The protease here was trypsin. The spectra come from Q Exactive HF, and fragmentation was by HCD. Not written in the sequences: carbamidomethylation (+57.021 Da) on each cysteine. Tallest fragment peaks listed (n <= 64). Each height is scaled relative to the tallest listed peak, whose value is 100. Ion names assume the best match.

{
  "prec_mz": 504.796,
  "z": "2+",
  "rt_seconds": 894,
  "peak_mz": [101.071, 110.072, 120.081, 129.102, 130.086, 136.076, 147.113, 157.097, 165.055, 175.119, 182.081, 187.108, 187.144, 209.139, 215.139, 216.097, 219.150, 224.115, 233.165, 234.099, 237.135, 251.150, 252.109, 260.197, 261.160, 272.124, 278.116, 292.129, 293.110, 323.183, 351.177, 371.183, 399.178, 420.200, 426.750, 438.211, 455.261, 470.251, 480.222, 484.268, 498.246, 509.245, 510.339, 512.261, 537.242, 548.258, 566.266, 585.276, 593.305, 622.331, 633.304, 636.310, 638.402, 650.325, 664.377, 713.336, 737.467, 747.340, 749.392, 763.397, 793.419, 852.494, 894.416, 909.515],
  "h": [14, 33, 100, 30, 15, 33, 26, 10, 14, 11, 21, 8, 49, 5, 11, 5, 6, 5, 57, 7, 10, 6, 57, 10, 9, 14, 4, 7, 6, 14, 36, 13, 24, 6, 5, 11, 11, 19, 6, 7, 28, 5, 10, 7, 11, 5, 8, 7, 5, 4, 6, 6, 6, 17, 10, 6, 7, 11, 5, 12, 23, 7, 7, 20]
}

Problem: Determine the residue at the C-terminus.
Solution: Lysine, i.e. K.

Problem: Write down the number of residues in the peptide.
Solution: 9 amino acid residues.

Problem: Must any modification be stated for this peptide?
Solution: No reportable modification.

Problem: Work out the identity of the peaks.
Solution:
y1 +K 147.113
y2 +I 260.197
y4 +HI 510.339
y5 +Q 638.402
y6 +V 737.467
y7 +D 852.494
y7 2+ 426.750
y8 +G 909.515
y8 2+ 455.261
b2 +VG 157.097
b3 +D 272.124
b6 +VQH 636.310
b7 +I 749.392
y1-NH3 130.086
a2 129.102
int DVQH 480.222
imm. Q 101.071
imm. H 110.072

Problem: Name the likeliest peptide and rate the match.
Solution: {"VGDVQHIIK": "99%"}

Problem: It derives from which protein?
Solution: Hydroxymethylglutaryl-CoA synthase (ERG13, P54839), residues 417 to 425.

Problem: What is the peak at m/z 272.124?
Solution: The signal at m/z 272.124 corresponds to b3, namely the first 3 residues (VGD), charge 1+.

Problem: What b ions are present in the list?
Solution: b2, b3, b6 and b7.